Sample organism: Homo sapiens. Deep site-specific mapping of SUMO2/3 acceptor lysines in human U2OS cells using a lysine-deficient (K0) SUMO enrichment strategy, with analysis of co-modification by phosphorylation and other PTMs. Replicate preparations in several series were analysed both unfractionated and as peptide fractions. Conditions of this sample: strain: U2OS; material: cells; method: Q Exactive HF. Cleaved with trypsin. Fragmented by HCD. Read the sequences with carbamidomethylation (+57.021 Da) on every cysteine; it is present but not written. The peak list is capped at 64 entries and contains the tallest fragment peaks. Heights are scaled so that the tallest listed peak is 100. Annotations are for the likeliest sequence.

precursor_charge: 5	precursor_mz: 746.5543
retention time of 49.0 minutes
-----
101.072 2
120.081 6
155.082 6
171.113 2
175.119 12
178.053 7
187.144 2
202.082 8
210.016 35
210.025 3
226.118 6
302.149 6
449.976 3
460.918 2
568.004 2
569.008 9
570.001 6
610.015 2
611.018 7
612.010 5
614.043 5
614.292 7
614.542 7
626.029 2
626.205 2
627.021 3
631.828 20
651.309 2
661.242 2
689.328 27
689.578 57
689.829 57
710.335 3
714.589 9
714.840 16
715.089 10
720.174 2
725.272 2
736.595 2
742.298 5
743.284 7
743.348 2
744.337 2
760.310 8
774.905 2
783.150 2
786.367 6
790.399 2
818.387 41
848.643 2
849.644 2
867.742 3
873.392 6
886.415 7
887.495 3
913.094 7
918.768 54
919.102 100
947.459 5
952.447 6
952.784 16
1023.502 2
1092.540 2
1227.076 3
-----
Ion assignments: 175.119 = y1 | 1227.076 = y20²⁺ | 818.387 = y20³⁺ | 886.415 = y22³⁺ | 918.768 = y23³⁺ | 952.447 = y24³⁺ | 202.082 = b2 | 661.242 = b6 | 760.310 = b7 | 873.392 = b8 | 742.298 = b7-H2O | 743.284 = b7-NH3 | 302.149 = int PGF | 101.072 = immonium Q | 120.081 = immonium F | 919.102 = y23³⁺ M+1 | 952.784 = y24³⁺ M+1
Putative peptide: SNENSEVITPGFPPNHDQGEQYEHNRVHKPDR with an M+1 precursor
Chance of being right: 0.65
Could also be: SNENSEVITPGFPPNHDQGEQYEHN[+0.9840]RVHKPDR [0.15]; SNENSEVITPGFPPNHDQGEQ[+0.9840]YEHNRVHKPDR [0.10]
Source protein: Zinc transporter ZIP10 (SLC39A10, Q9ULF5) | Position in protein: 240-271 | Protein's organism: Homo sapiens | Measured neutral mass: 3727.735 Da (M+1 peak)